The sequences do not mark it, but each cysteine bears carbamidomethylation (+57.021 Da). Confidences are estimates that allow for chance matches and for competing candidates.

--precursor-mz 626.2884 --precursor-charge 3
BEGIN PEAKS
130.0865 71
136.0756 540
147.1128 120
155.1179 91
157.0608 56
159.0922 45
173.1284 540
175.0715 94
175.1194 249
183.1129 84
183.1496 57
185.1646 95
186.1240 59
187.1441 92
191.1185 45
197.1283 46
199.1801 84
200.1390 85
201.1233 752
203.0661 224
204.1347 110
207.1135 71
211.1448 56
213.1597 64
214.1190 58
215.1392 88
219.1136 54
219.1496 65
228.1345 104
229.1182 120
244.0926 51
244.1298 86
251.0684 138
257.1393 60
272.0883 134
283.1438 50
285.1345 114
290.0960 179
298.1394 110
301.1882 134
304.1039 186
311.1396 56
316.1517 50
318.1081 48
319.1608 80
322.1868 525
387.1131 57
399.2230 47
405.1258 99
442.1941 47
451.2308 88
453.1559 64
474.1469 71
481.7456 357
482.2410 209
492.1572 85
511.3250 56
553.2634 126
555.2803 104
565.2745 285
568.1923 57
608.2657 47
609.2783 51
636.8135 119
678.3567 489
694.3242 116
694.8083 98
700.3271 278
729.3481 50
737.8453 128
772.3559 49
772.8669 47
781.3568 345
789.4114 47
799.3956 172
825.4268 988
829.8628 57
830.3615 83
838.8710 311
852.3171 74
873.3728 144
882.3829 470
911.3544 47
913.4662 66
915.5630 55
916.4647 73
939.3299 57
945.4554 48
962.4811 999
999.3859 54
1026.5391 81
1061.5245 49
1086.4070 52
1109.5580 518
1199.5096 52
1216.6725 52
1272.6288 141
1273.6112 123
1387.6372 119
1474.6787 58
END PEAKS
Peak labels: 136.08 (Imm-Y) | 157.06 (SS-H2O internal) | 173.13 (a2) | 175.07 (SS internal) | 175.12 (y1) | 183.11 (b2-H2O) | 200.14 (LN-CO internal) | 201.12 (b2) | 203.07 (SD internal) | 228.13 (LN internal) | 244.09 (NE internal) | 257.14 (FH-CO internal) | 283.14 (y4²⁺) | 285.13 (FH internal) | 298.14 (b3-H2O) | 311.14 (YF internal) | 316.15 (b3) | 322.19 (y2) | 405.13 (DSSD internal) | 451.23 (y3) | 481.75 (y7²⁺) | 555.28 (y8²⁺) | 565.27 (y4) | 636.81 (y9²⁺) | 678.36 (y5) | 694.32 (y10²⁺) | 737.85 (y11²⁺) | 772.36 (y12-H2O²⁺) | 781.36 (y12²⁺) | 825.43 (y6) | 829.86 (y13-H2O²⁺) | 830.36 (y13-NH3²⁺) | 838.87 (y13²⁺) | 873.37 (y14-H2O²⁺) | 882.38 (y14²⁺) | 945.46 (y7-NH3) | 962.48 (y7) | 1109.56 (y8) | 1199.51 (b10) | 1272.63 (y9) | 1387.64 (y10) | 1474.68 (y11)
Sequence: LSDSSDYFHFLNEFR
Conf.: 99%
Elemental formula: C86H117N21O27
Monoisotopic mass: 1875.8428 Da
Precursor error: +0.3 ppm
Intensity explained: 67%
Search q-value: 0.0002
Order taken from the database: none

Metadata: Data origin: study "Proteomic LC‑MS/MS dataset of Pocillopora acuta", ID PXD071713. Origin (species): Pocillopora acuta. The sample: material: whole larvae (pool of 10); time: stage 4 settler. The sample was digested using trypsin. How were the spectra acquired? On Q Exactive HF, using HCD.